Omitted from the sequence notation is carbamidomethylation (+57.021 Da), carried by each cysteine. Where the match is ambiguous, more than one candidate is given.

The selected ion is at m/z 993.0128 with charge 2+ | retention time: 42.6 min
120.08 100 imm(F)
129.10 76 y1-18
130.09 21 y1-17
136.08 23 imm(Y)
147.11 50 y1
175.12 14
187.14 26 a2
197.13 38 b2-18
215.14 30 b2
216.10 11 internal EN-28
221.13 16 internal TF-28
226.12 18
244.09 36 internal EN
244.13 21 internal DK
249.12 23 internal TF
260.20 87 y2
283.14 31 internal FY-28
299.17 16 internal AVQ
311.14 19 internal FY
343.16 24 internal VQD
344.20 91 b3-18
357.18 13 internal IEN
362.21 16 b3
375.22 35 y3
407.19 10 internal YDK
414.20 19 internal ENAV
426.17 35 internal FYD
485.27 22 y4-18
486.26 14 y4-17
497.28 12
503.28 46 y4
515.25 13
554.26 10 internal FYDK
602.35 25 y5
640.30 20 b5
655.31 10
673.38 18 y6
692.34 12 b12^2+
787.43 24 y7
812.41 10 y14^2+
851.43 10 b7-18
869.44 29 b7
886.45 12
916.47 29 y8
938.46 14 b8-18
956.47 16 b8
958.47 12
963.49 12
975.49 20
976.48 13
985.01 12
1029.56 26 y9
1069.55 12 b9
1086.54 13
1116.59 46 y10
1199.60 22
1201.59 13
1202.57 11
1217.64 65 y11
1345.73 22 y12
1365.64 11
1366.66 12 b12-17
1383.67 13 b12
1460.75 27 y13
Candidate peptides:
1. LTFYDKTSIENAVQDIK (secure, 99%)
Modified residues: none
Formula: C89H141N21O30
Theoretical neutral mass: 1984.0153 Da
Mass error: -2.2 ppm
Bonds covered: 15 of 16
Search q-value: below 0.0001

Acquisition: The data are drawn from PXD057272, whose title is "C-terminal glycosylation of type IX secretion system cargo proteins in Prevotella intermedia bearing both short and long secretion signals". The sample was obtained from Prevotella intermedia ATCC 25611 = DSM 20706. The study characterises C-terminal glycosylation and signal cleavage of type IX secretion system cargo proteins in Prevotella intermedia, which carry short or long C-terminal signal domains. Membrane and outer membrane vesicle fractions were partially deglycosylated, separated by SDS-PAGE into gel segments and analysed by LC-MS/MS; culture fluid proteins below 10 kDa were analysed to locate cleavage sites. Sample conditions: strain: ATCC 25611; medium: brain-heart infusion and tryptic soy broth with hemin, vitamin K and cysteine; time: 24 h growth. The digest was prepared with trypsin. Data acquired on Orbitrap Fusion Lumos.